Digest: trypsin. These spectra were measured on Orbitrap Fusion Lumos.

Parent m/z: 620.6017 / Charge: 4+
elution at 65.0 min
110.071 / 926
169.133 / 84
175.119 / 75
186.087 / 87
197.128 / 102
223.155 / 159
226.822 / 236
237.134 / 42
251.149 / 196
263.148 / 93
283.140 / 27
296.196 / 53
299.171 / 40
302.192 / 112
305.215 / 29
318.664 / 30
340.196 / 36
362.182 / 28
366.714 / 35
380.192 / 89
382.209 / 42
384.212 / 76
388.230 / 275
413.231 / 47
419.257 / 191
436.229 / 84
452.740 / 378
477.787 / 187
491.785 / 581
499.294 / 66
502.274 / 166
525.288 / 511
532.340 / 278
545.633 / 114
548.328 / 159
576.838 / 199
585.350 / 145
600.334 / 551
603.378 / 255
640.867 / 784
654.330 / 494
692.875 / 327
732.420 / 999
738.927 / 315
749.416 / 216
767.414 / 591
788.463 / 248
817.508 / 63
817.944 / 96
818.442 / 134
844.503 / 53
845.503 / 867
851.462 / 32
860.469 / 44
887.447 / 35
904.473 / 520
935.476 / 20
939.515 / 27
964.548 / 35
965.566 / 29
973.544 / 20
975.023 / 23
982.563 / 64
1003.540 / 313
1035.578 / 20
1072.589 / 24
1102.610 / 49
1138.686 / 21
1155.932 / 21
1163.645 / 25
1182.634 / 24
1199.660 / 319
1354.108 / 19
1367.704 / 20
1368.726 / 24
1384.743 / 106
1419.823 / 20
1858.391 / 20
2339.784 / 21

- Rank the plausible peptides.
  {"[TMTpro]-NLAELHIGQPVVHLEHGVGR": "secure, 99%"}

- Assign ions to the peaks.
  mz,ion
110.071,imm(H)
169.133,internal PV-CO
175.119,y1
186.087,internal GQ
197.128,internal PV
223.155,internal LH-CO
237.134,internal VH
251.149,internal LH
263.148,y5²⁺
283.140,internal GQP
296.196,internal PVV
299.171,internal IGQ
305.215,cleaved tag
318.664,y6-H2O²⁺
362.182,internal ELH-H2O
380.192,internal ELH
382.209,internal GQPV
384.212,y7²⁺
388.230,y4
419.257,b1
436.229,internal HIGQ
452.740,y8²⁺
491.785,b6²⁺
502.274,y9²⁺
525.288,y5
532.340,b2
545.633,y15³⁺
548.328,b7²⁺
576.838,b8²⁺
600.334,y11²⁺
603.378,b3
640.867,b9²⁺
654.330,y6
692.875,y13²⁺
732.420,b4
738.927,b11²⁺
749.416,y14²⁺
767.414,y7
788.463,b12²⁺
817.508,a5
817.944,y15²⁺
818.442,y15²⁺+i
845.503,b5
887.447,y8-NH3
904.473,y8
964.548,b6-H2O
982.563,b6
1003.540,y9
1102.610,y10
1182.634,y11-NH3
1199.660,y11
1367.704,y13-NH3
1384.743,y13

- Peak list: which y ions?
  y1, y4, y5, y6, y7, y8, y9, y10, y11, y13, y14 and y15.

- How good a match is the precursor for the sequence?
  Calculated m/z: 620.6018; error: -0.1 ppm.